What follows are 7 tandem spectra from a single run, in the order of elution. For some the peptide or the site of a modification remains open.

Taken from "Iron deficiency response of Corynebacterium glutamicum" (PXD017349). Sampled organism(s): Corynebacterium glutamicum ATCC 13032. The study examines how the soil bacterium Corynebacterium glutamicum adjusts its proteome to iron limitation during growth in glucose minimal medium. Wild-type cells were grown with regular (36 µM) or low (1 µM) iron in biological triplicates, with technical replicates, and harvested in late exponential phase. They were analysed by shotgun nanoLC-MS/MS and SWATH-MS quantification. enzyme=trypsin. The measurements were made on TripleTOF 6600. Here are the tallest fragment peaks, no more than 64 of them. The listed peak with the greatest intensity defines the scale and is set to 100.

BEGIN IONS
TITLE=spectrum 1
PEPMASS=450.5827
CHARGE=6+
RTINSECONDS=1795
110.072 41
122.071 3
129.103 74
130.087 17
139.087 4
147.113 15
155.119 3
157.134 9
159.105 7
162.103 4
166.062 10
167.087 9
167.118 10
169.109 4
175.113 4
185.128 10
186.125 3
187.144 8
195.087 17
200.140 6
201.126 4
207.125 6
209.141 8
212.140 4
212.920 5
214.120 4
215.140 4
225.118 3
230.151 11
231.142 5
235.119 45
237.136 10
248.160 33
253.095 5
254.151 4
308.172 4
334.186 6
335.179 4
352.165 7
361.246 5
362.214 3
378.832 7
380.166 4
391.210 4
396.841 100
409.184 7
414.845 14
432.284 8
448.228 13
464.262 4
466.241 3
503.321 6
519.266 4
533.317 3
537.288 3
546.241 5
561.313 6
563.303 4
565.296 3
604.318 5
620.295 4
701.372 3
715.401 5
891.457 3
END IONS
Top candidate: TKPHVNIGTIGHVDHGKTTTTAAITK, strong
Modifications: none
Calculated mass: 2697.4562 Da
Precursor mass error: -1.4 ppm
Bonds covered: 7 of 25
Protein match: Elongation factor Tu (tuf, P42439)
Stretches of unproven order: T1-K2, P3-H4, V5-T21
Interpreted peaks:
110.072 Imm-H
129.103 y(1)-H2O
130.087 y(1)-NH3
147.113 y(1)
212.140 b(2)-H2O
230.151 b(2)
248.160 y(2)
308.172 int(IGH)
334.186 int(PHV)
352.165 int(HVD)
361.246 y(3)
409.184 int(GHVD)
432.284 y(4)
464.262 b(4)
503.321 y(5)
561.313 int(PHVNI)

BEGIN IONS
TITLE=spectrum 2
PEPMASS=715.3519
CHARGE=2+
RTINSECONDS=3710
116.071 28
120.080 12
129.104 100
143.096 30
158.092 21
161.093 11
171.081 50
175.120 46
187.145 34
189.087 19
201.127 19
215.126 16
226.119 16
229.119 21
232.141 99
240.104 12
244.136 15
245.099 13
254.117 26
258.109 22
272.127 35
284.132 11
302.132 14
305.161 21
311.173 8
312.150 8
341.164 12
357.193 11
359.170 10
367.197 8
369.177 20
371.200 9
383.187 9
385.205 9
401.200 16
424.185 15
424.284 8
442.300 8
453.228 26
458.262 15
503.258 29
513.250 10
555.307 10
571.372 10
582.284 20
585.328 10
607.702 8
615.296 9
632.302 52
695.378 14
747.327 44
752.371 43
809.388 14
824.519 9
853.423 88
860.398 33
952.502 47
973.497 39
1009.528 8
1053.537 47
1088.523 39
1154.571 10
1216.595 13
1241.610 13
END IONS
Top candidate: STSTTVTGIEMFR, very strong
Modifications: none
Calculated mass: 1428.6919 Da
Precursor mass error: -1.8 ppm
Bonds covered: 8 of 12
Protein match: Elongation factor Tu (tuf, P42439)
Stretches of unproven order: S1-T2, G8-E10, M11-F12
Interpreted peaks:
120.080 Imm-F
158.092 y(1)-NH3
161.093 a(2)
175.120 y(1)
189.087 b(2)
258.109 b(3)-H2O
305.161 y(2)-NH3
401.200 int(TGIE)
453.228 y(3)
752.371 y(6)
853.423 y(7)
952.502 y(8)
1053.537 y(9)
1154.571 y(10)
1241.610 y(11)

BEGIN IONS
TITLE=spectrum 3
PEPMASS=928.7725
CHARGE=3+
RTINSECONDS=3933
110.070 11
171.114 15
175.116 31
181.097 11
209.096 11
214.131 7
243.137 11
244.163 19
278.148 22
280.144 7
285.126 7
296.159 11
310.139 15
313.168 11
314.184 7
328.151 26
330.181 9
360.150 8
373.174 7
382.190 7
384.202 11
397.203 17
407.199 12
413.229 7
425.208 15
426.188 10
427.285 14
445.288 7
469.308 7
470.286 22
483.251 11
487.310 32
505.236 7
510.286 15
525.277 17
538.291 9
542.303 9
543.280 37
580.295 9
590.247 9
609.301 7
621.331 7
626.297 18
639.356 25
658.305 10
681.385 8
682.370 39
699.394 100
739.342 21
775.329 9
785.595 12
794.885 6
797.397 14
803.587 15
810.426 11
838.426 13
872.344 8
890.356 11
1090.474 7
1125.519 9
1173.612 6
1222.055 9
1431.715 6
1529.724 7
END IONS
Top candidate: (ac)-TTPPTEISNVNPTANEFDDPDVGRR, weak
Interpreted peaks:
175.116 y(1)
244.163 y(4)^2
296.159 int(TPP)
310.139 int(PTE-H2O)
328.151 int(PTE)
470.286 y(4)-NH3
487.310 y(4)
525.277 int(PDVGR)
538.291 int(PPTEI)
681.385 y(6)-H2O
682.370 y(6)-NH3
699.394 y(6)
794.885 y(14)^2
797.397 y(7)-NH3
1222.055 y(22)^2

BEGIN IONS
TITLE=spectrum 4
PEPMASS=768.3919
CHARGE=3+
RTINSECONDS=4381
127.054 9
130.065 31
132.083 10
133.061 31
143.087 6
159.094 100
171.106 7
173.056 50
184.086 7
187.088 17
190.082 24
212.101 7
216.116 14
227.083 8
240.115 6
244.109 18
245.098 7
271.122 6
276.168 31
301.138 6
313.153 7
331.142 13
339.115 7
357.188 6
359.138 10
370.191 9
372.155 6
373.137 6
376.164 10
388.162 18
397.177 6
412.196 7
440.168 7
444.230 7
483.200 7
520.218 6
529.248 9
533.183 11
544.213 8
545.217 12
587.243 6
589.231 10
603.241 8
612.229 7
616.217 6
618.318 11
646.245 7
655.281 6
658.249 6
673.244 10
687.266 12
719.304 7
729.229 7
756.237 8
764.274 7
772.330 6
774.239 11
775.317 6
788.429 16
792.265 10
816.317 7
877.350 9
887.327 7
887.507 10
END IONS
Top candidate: ATTSLQQEMAGQGIVGIGGIDTR, weak
Interpreted peaks:
276.168 y(2)
618.318 y(6)
788.429 y(8)
887.507 y(9)

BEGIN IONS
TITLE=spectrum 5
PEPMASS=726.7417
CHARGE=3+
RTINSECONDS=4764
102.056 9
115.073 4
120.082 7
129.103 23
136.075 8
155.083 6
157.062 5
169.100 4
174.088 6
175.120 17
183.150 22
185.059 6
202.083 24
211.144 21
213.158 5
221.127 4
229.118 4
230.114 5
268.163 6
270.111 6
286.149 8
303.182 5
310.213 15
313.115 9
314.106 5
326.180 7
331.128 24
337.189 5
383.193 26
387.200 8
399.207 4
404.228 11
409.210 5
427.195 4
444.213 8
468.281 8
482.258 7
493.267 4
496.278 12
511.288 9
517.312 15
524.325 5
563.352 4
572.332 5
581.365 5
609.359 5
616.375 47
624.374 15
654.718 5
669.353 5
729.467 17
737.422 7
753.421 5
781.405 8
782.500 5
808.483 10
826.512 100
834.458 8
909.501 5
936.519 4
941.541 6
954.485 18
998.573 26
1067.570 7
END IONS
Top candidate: NSELKPGLDLLGDPIVLTQR, very strong
Modifications: none
Calculated mass: 2177.2056 Da
Precursor mass error: -1.1 ppm
Bonds covered: 15 of 19
Protein match: Succinyl-diaminopimelate desuccinylase (dapE, Q59284)
Stretches of unproven order: N1-S2, K5-P6, G7-D9
Interpreted peaks:
102.056 Imm-E
155.083 int(PG)
174.088 a(2)
175.120 y(1)
183.150 int(PI-CO)
185.059 b(2)-NH3
202.083 b(2)
211.144 int(PI)
229.118 int(LD)
230.114 int(TQ)
270.111 int(GDP)
286.149 y(2)-NH3
303.182 y(2)
310.213 int(PIV)
313.115 b(3)-H2O
326.180 b(6)-H2O^2
331.128 b(3)
383.193 int(PGLD)
387.200 y(3)-NH3
404.228 y(3)
444.213 b(4)
468.281 int(ELKP)
496.278 int(PGLDL)
517.312 y(4)
609.359 int(PGLDLL)
616.375 y(5)
669.353 b(6)
729.467 y(6)
826.512 y(7)
941.541 y(8)
954.485 b(9)
998.573 y(9)
1067.570 b(10)

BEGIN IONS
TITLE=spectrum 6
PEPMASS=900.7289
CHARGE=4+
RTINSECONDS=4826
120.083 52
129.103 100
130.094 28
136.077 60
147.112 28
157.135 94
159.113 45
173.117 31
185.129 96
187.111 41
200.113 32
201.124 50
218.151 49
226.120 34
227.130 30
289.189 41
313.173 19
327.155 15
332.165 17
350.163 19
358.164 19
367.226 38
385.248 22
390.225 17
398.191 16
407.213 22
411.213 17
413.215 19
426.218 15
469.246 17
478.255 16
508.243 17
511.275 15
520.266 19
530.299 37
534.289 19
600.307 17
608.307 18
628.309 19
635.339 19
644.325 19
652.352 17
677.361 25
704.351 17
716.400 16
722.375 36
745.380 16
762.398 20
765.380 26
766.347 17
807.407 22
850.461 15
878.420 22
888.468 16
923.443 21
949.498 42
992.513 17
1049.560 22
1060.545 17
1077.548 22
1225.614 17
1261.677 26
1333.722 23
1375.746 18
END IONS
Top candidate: ALISVYDKTGLEDLAQALHRENVEIVSTGSTAAK, strong
Modifications: none
Calculated mass: 3598.8843 Da
Precursor mass error: +0.6 ppm
Bonds covered: 9 of 33
Protein match: Bifunctional purine biosynthesis protein PurH (purH, Q8NS21)
Stretches of unproven order: A1-L2, I3-S4, V5-D7, K8-V26, G29-T31
Interpreted peaks:
129.103 y(1)-H2O
136.077 Imm-Y
147.112 y(1)
157.135 a(2)
185.129 b(2)
187.111 y(4)-NH3^2
201.124 y(2)-NH3
218.151 y(2)
289.189 y(3)
358.164 int(LED)
385.248 b(4)
508.243 int(YDKT)
534.289 y(6)
635.339 y(7)
704.351 y(8)-H2O
722.375 y(8)
762.398 b(7)
850.461 b(16)-H2O^2

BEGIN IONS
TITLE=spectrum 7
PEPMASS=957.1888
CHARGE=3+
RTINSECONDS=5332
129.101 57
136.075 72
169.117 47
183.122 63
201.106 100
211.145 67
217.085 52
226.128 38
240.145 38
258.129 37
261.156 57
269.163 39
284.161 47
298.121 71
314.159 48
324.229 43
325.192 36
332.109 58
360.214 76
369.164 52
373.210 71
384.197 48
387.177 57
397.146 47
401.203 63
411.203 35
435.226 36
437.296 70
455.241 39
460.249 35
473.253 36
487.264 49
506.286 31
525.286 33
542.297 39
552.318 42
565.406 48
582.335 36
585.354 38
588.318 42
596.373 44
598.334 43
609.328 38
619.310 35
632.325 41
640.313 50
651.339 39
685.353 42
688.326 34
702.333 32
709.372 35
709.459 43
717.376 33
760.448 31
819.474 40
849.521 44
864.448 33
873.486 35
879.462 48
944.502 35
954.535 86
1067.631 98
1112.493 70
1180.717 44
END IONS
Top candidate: VMQSGKPLLIISEDVEGEALSTLVVNK, weak
Interpreted peaks:
129.101 y(1)-H2O
261.156 y(2)
582.335 b(11)-NH3^2
760.448 y(7)
954.535 b(9)
1067.631 b(10)
1180.717 b(11)